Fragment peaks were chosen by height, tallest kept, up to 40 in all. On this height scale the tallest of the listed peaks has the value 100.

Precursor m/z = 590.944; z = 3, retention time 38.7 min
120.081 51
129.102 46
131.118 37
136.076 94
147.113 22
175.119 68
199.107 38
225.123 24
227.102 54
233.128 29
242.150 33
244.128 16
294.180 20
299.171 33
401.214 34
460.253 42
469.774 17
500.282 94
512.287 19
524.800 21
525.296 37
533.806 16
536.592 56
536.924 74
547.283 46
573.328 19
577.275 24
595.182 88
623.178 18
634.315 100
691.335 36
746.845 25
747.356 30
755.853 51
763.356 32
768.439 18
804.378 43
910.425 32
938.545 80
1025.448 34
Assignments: 175.119 -> y(1) +R, 460.253 -> y(4) +GLD, 547.283 -> y(5) +S, 634.315 -> y(6) +S, 763.356 -> y(7) +E, 910.425 -> y(8) +F, 1025.448 -> y(9) +D, 577.275 -> y(10)^2 +K, 691.335 -> y(12)^2 +ID, 755.853 -> y(13)^2 +E, 804.378 -> y(14)^2 +P, 536.592 -> y(14)^3, 746.845 -> y(13)-H2O^2, 233.128 -> a(2), 199.107 -> PE-CO internal, 227.102 -> PE internal, 244.128 -> DK internal, 120.081 -> immonium F, 136.076 -> immonium Y, 536.924 -> y(14)^3 13C
Likeliest peptide: YPEIDKDFESSGLDR
Confidence: 0.99
Formula: C77H115N19O29; Calculated monoisotopic mass: 1769.8108 Da; Share of listed intensity explained: 57%; Backbone bonds with an ion: 11 of 14; Protein: Tubulin-specific chaperone C (TBCC, Q15814); Residues: 296-310; Taxon: Homo sapiens; Residues whose order the peaks leave open: I4-D5, G12-D14

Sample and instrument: Sample origin: Homo sapiens. The experiment used HCD for fragmentation.